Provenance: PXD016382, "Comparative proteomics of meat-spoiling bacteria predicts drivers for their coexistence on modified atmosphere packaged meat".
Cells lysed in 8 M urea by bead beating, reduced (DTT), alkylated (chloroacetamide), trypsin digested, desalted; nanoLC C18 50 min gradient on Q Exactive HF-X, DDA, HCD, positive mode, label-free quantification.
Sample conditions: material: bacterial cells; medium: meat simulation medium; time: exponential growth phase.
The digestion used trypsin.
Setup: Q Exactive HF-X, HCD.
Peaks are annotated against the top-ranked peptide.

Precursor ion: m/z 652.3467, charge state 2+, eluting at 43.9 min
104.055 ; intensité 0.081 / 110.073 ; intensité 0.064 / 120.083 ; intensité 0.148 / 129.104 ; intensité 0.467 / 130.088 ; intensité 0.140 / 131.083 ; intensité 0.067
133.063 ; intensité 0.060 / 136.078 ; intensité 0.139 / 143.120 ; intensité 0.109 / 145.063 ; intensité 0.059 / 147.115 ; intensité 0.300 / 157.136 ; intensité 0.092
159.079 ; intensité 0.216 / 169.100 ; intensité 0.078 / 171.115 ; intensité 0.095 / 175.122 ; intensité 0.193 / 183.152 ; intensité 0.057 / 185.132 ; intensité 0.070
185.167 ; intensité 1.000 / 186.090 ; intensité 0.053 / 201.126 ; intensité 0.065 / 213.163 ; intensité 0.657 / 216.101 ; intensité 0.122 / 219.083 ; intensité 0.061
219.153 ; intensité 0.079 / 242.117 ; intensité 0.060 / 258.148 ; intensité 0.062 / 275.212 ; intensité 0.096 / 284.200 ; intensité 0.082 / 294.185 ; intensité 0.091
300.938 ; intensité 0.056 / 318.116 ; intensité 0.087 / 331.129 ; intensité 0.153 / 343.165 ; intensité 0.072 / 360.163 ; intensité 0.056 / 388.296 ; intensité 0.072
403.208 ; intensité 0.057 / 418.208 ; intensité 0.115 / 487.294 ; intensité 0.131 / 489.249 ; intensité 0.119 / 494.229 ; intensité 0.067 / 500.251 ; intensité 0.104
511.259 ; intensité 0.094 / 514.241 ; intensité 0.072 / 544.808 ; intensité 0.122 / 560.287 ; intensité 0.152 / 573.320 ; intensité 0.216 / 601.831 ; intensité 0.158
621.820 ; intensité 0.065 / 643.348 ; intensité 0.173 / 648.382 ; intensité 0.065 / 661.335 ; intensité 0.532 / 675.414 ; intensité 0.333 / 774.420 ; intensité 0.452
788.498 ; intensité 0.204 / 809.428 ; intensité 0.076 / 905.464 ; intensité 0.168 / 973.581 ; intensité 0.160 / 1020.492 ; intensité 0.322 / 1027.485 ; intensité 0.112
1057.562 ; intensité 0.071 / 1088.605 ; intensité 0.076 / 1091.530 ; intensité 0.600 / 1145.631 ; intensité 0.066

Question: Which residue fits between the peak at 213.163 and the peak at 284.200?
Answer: A gap of 71.037 fits alanine (A), residue mass 71.037.

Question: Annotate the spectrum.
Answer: 175.122 [y1 +R] | 418.208 [y4 +GAD] | 489.249 [y5 +A] | 560.287 [y6 +A] | 661.335 [y7 +T] | 774.420 [y8 +I] | 905.464 [y9 +M] | 1020.492 [y10 +N[+0.9840]] | 1091.530 [y11 +A] | 213.163 [b2 +LV] | 284.200 [b3 +A] | 185.167 [a2] | 143.120 [internal VA-CO] | 171.115 [internal VA] | 318.116 [internal AN[+0.9840]M] | 360.163 [internal N[+0.9840]MI] | 104.055 [immonium M]

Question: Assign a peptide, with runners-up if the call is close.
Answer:
1. LVAN[+0.9840]MITAAGADR (confidence 0.99)

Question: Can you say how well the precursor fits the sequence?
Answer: The expected m/z is 652.3374, making the error +14.3 ppm.

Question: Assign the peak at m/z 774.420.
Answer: m/z 774.420, ion y8, the last 8 residues (ITAAGADR), charge 1+.

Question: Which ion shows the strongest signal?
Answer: What appears at m/z 185.167 is a2, namely the first 2 residues (LV), charge 1+, minus CO.

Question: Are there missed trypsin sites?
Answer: No missed sites.